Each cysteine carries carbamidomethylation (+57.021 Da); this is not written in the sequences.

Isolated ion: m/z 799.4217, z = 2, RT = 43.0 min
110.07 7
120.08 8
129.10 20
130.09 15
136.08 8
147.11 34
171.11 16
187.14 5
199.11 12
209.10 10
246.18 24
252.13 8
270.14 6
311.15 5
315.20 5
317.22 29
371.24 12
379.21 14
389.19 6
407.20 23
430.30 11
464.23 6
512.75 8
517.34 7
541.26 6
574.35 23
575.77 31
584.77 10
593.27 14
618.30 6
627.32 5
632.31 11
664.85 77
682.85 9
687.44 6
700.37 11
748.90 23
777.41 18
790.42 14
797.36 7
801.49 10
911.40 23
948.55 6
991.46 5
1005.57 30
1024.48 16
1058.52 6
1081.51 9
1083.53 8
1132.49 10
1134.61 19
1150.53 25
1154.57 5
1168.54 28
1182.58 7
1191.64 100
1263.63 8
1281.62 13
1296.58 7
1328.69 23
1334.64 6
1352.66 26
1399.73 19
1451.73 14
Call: TPAHGEGFNIGSIAVK (high, 99%)
Modified residues: none; Formula: C71H112N20O22; Theoretical neutral mass: 1596.8260 Da; Precursor mass error: +1.8 ppm; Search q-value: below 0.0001; Taxon: Sordaria macrospora; Measured neutral mass: 1596.829 Da; Residues the ladder does not order: none
Annotated peaks:
110.07 7 ?
120.08 8 Imm-F
129.10 20 y1-H2O
130.09 15 y1-NH3
136.08 8 ?
147.11 34 y1
171.11 16 a2
187.14 5 ?
199.11 12 b2
209.10 10 internal AH
246.18 24 y2
252.13 8 b3-H2O
270.14 6 b3
311.15 5 ?
315.20 5 ?
317.22 29 y3
371.24 12 ?
379.21 14 a4
389.19 6 b4-H2O
407.20 23 b4
430.30 11 y4
464.23 6 b5
512.75 8 b10++
517.34 7 y5
541.26 6 b11++
574.35 23 y6
575.77 31 b12-H2O++
584.77 10 b12++
593.27 14 b6
618.30 6 ?
627.32 5 ?
632.31 11 b13-H2O++
664.85 77 y13++
682.85 9 ?
687.44 6 y7
700.37 11 y14++
748.90 23 y15++
777.41 18 ?
790.42 14 prec-H2O++
797.36 7 b8
801.49 10 y8
911.40 23 b9
948.55 6 y9
991.46 5 ?
1005.57 30 y10
1024.48 16 b10
1058.52 6 ?
1081.51 9 b11
1083.53 8 ?
1132.49 10 ?
1134.61 19 y11
1150.53 25 b12-H2O
1154.57 5 ?
1168.54 28 b12
1182.58 7 ?
1191.64 100 y12
1263.63 8 ?
1281.62 13 b13
1296.58 7 ?
1328.69 23 y13
1334.64 6 b14-H2O
1352.66 26 b14
1399.73 19 y14
1451.73 14 b15

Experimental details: Sample source (organism): Sordaria macrospora. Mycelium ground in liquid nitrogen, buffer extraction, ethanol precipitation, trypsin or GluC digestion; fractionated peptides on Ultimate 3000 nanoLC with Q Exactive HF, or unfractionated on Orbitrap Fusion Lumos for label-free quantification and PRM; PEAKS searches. The digest was prepared with trypsin.